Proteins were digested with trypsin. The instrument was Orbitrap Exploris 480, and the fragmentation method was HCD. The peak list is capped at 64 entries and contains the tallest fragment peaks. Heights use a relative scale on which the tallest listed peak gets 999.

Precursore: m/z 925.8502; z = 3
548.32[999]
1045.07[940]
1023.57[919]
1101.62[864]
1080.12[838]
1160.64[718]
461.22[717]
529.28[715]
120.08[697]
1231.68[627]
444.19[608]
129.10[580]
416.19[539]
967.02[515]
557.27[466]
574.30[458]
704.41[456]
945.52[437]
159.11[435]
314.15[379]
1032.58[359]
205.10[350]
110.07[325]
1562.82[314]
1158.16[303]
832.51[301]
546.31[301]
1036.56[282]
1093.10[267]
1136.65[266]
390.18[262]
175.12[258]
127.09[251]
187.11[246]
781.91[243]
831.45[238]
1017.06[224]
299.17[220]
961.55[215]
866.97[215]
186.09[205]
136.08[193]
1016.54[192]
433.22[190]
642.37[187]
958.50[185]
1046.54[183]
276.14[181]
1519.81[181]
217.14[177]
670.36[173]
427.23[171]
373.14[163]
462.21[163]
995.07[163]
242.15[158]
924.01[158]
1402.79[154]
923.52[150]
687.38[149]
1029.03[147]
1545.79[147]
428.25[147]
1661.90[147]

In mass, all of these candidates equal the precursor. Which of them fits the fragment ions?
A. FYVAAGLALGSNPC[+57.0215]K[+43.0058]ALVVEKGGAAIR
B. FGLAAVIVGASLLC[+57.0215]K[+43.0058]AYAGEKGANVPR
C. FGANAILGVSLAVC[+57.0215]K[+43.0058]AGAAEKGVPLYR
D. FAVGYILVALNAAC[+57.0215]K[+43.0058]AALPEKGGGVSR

Answer: C, FGANAILGVSLAVC[+57.0215]K[+43.0058]AGAAEKGVPLYR. Matched ions (b and y): 1 for A, 2 for B, 25 for C and 2 for D.

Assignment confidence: very likely, 90%
Assignments:
548.32,y_4+
1045.07,y_20++
1101.62,y_21++
1160.64,y_11+
461.22,b_5+
120.08,imm. F
1231.68,y_12+
444.19,b_5-NH3+
967.02,y_18++
557.27,b_6-NH3+
574.30,b_6+
704.41,y_6+
159.11,int. VS-CO
314.15,int. GANA
1032.58,y_9+
205.10,b_2+
1562.82,y_14+
1158.16,y_22++
832.51,y_7+
546.31,a_6+
1036.56,b_21++
1093.10,y_21-NH3++
390.18,b_4+
175.12,y_1+
187.11,int. VS
781.91,y_14++
831.45,y_15++
299.17,int. NAI
961.55,y_8+
866.97,y_16++
186.09,int. AN
136.08,imm. Y
433.22,a_5+
276.14,b_3+
670.36,b_7-NH3+
1402.79,y_13+
687.38,b_7+
1545.79,y_14-NH3+
1661.90,y_15+